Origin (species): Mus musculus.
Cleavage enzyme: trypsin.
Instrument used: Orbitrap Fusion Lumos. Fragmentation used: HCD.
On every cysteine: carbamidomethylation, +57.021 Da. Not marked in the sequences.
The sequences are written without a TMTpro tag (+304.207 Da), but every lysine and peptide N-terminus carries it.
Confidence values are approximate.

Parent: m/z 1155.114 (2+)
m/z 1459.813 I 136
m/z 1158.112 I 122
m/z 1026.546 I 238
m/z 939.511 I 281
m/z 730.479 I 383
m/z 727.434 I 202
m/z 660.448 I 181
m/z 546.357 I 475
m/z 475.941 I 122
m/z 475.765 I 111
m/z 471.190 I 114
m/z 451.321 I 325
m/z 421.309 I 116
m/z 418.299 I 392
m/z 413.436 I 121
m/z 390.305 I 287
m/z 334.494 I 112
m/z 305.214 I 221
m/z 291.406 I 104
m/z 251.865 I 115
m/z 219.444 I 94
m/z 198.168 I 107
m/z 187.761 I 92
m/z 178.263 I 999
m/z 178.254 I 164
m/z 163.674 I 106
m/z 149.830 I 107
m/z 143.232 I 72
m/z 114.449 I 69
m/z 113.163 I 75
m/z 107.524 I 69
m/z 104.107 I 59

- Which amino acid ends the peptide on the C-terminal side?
  Residue: lysine (K).

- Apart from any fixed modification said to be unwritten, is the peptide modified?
  None to report.

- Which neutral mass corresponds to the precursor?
  Using (m/z − 1.00728) × 2, the mass is 2308.213 Da.

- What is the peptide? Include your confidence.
  1. IQLAMVCYSPDFEK - 99%

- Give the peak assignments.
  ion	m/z
y1	451.321
y3	727.434
y5	939.511
y6	1026.546
b1	418.299
b2	546.357
b4	730.479
a1	390.305
intact tag	305.214

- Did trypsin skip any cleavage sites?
  No.

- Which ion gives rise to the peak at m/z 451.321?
  Ion: y1. m/z: 451.321. Corresponds to the last residue (K), charge 1+.